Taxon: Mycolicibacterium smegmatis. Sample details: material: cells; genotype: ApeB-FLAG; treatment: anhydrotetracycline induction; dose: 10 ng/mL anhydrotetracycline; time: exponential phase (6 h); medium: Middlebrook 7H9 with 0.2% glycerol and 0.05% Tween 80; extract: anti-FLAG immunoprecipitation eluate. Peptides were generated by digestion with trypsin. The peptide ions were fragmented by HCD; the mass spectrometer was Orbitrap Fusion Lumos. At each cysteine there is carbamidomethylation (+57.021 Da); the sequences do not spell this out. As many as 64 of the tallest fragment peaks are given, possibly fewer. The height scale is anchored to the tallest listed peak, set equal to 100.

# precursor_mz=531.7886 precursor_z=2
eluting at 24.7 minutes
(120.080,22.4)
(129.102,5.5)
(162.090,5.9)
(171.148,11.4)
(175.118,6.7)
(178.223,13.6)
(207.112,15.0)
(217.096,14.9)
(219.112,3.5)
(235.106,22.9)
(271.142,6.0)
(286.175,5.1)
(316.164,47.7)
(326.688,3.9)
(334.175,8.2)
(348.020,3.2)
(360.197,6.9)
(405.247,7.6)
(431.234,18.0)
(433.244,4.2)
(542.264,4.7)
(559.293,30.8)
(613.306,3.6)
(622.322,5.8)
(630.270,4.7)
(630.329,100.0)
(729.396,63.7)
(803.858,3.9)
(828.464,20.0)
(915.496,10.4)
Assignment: FSVVAQAANR (firm)
Precursor error: +0.8 ppm
Intensity explained: 86%
Cleavages seen: 8 of 9
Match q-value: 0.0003
Order taken from the database: A8-N9
Fragment assignments: 630.329 is y6 | 729.396 is y7 | 316.164 is b3-H2O | 559.293 is y5 | 235.106 is b2 | 120.080 is F immonium | 828.464 is y8 | 431.234 is y4 | 207.112 is a2 | 217.096 is b2-H2O | 915.496 is y9 | 334.175 is b3 | 405.247 is a4 | 360.197 is y3 | 175.118 is y1 | 286.175 is internal SVV | 542.264 is y5-NH3 | 433.244 is b4 | 613.306 is y6-NH3